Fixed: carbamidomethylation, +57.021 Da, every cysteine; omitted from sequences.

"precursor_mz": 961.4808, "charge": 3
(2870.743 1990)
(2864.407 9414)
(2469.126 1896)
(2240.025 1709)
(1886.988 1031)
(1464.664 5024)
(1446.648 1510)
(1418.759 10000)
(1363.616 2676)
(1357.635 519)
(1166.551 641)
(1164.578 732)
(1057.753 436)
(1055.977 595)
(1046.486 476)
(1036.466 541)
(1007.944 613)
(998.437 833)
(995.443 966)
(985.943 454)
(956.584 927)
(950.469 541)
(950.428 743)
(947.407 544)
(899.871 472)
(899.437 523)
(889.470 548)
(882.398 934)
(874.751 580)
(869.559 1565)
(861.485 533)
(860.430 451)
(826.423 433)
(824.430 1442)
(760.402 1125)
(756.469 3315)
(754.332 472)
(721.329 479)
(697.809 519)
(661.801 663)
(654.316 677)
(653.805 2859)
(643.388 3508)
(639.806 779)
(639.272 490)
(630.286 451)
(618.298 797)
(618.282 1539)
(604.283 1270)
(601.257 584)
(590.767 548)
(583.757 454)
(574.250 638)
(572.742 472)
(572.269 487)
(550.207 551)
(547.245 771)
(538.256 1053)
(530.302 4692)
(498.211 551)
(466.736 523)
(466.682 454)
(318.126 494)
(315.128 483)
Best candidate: AVADQASEHSPAAAGTPDSYSLLLNQLR
Match confidence: 0.90
Modified residues: none; Chemical formula: C123H196N36O44; Matched intensity: 57%; Protein match: Unconventional myosin-Vb (MYO5B, A0A3Q1MKF2); Measured neutral mass: 2881.421 Da
Peak identities:
| m/z | ion |
|---|---|
| 315.128 | internal ADQ |
| 530.302 | y4 |
| 538.256 | b6-H2O |
| 547.245 | b11²⁺ |
| 574.250 | b12-NH3²⁺ |
| 618.282 | b13²⁺ |
| 643.388 | y5 |
| 653.805 | b14²⁺ |
| 754.332 | b8-H2O |
| 756.469 | y6 |
| 760.402 | y13²⁺ |
| 824.430 | y15²⁺ |
| 869.559 | y7 |
| 882.398 | b19²⁺ |
| 956.584 | y8 |
| 998.437 | b21-H2O²⁺ |
| 1363.616 | b15 |
| 1418.759 | y12 |
| 1446.648 | b16-H2O |
| 1464.664 | b16 |
| 1886.988 | y18 |
| 2240.025 | b23 |

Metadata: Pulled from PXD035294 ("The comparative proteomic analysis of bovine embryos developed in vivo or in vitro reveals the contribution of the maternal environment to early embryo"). Taxonomy: Bos taurus. Recorded for this sample: material: pool of 4 embryos; time: 8-12 cell stage. Cleaved with trypsin. Instrument: timsTOF.